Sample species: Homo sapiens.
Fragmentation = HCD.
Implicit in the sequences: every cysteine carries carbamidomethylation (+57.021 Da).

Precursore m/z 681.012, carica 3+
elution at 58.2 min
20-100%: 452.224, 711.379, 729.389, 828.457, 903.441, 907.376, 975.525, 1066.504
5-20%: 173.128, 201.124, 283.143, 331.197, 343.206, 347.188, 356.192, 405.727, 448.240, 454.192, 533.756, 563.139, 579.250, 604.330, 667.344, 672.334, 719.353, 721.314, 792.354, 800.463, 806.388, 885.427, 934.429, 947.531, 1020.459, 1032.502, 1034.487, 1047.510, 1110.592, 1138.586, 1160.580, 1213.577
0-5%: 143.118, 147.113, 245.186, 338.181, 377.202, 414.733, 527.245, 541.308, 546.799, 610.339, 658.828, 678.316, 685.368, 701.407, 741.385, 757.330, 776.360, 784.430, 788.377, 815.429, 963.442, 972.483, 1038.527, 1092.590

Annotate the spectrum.
147.113: y1; 377.202: y3; 448.240: y4; 604.330: y6; 719.353: y7; 806.388: y8; 903.441: y9; 452.224: y9^2+; 1066.504: y10; 533.756: y10^2+; 1213.577: y11; 343.206: b3; 541.308: b5; 729.389: b7; 828.457: b8; 414.733: b8^2+; 975.525: b9; 1138.586: b10; 788.377: y8-H2O; 885.427: y9-H2O; 711.379: b7-H2O; 356.192: b7-H2O^2+; 405.727: b8-H2O^2+; 800.463: a8; 947.531: a9; 1110.592: a10; 173.128: TV-CO internal; 201.124: TV internal; 527.245: PSDGVA internal

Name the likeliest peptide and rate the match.
RSVPTSTVFYPSDGVATEK
Confidence: 99%
Runners-up: none in contention